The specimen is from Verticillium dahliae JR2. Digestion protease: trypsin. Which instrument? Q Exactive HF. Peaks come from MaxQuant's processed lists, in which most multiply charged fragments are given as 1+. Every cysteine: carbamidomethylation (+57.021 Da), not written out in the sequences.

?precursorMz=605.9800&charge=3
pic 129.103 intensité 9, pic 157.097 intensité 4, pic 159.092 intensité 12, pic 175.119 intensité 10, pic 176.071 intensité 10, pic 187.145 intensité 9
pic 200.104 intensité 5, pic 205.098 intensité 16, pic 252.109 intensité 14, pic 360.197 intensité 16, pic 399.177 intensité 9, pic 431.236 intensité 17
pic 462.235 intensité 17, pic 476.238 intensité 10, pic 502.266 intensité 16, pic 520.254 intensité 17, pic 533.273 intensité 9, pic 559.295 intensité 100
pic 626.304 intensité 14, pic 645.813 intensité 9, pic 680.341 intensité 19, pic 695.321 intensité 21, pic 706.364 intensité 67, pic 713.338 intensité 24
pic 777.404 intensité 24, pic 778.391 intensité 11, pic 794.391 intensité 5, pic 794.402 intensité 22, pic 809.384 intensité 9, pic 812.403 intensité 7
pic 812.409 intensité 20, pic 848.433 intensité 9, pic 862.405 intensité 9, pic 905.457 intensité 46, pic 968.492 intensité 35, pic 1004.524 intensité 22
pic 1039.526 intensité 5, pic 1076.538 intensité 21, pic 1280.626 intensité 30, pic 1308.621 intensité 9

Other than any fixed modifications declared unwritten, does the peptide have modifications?
No, none.

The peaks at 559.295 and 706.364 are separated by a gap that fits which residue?
Here the gap is 147.069, a match for phenylalanine (F) with its residue mass of 147.068.

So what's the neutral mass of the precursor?
A neutral mass of 1814.918 Da follows from (m/z − 1.00728) × 3.

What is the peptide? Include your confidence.
NHFLNSVVGAAFGAAGQR
Probability: 99%

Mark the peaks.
{"int(VG-CO)": 129.103, "int(VG)": 157.097, "y1": 175.119, "int(GAA)": 200.104, "int(FG)": 205.098, "b2": 252.109, "y3": 360.197, "b3": 399.177, "y4": 431.236, "int(FLNS)": 462.235, "b9-NH3++": 476.238, "y5": 502.266, "y6": 559.295, "b5": 626.304, "b6-H2O": 695.321, "y7": 706.364, "b6": 713.338, "y8": 777.404, "b7-H2O": 794.391, "b7": 812.403, "y9": 848.433, "y10": 905.457, "b9": 968.492, "y11": 1004.524, "b10": 1039.526}